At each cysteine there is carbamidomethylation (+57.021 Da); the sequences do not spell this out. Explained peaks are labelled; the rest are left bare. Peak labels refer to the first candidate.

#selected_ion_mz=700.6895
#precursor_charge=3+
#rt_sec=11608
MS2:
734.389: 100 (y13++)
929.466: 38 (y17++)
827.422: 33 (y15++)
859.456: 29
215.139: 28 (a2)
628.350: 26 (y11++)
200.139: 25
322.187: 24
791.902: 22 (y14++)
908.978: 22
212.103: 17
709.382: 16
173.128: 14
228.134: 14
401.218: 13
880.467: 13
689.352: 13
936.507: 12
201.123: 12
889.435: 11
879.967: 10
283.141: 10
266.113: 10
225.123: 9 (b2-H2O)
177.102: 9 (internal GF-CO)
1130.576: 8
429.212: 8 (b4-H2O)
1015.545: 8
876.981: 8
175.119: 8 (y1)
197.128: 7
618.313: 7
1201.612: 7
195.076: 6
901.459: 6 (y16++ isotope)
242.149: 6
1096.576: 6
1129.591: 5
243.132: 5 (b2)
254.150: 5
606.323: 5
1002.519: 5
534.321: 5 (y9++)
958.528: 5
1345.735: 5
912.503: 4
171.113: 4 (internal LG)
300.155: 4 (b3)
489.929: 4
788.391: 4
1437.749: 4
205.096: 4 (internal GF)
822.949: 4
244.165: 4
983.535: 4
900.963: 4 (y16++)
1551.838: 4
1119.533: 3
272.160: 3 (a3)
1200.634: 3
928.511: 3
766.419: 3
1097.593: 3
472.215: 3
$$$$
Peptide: ELGFADPDGMPLRDVLAQR
Confidence: highly likely, 90%
Modified residues: none | Formula: C91H146N26O29S | Precursor error: -0.1 ppm | Explained intensity: 44% | Cleavages seen: 8 of 18 | Precursor neutral mass: 2099.047 Da | Order taken from the database: E1-L2, P7-D8, G9-M10, P11-Q18

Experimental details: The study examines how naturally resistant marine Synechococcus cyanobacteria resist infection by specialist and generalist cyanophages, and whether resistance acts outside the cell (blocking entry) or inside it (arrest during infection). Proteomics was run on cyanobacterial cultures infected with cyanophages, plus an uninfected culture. Recorded for this sample: organism: Synechococcus; treatment: uninfected. Proteins were cut into peptides with trypsin. These are HCD spectra acquired on Q Exactive.